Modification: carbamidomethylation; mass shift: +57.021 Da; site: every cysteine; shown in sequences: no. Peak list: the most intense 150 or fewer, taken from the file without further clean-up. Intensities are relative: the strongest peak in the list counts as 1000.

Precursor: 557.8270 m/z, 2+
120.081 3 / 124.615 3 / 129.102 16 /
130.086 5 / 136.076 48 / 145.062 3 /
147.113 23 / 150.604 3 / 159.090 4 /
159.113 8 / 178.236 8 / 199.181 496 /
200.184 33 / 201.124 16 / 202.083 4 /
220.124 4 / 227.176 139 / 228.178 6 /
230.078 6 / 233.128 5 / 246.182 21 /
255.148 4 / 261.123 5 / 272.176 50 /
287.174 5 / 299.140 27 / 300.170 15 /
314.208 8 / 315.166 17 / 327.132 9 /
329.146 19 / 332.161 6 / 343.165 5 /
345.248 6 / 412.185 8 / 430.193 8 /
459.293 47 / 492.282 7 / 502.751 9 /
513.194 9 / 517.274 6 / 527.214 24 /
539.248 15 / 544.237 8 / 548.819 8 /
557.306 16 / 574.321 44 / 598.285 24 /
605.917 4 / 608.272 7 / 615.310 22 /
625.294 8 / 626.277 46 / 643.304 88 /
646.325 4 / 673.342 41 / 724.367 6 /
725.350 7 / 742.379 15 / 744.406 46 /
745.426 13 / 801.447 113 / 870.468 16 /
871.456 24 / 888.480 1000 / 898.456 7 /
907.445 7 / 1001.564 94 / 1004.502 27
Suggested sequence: IISGGIDNVVK (confidence 99%)
Modifications: none; Theoretical neutral mass: 1113.6394 Da; Mass error: +0.1 ppm; Bonds covered: 8 of 10; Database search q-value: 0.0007; Precursor neutral mass: 1113.639 Da; Order not shown by the fragments: G4-I6
Peak assignments:
- y1-H2O+, 129.102
- y1-NH3+, 130.086
- int. SG, 145.062
- y1+, 147.113
- a2+, 199.181
- a2+ iso1, 200.184
- int. IS, 201.124
- int. SGG, 202.083
- b2+, 227.176
- b2+ iso1, 228.178
- int. DN, 230.078
- y2+, 246.182
- b3+, 314.208
- int. ISGG, 315.166
- int. DNV, 329.146
- int. IDN, 343.165
- y3+, 345.248
- y4+, 459.293
- y10-H2O++, 492.282
- prec-H2O++, 548.819
- y5+, 574.321
- y8+, 801.447
- y9-H2O+, 870.468
- y9-NH3+, 871.456
- y9+, 888.480
- y10+, 1001.564

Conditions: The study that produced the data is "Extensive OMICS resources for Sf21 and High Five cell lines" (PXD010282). The study's record names Spodoptera frugiperda and Trichoplusia ni. Recorded for this sample: strain: High Five; material: cells; extract: tryptic peptides, high pH reversed-phase prefractionated; method: MaxQuant Andromeda peak list, HCD FTMS. Enzymatic digestion was performed using trypsin. Processing: isotope clusters collapsed and converted to charge 1; other peaks left as measured.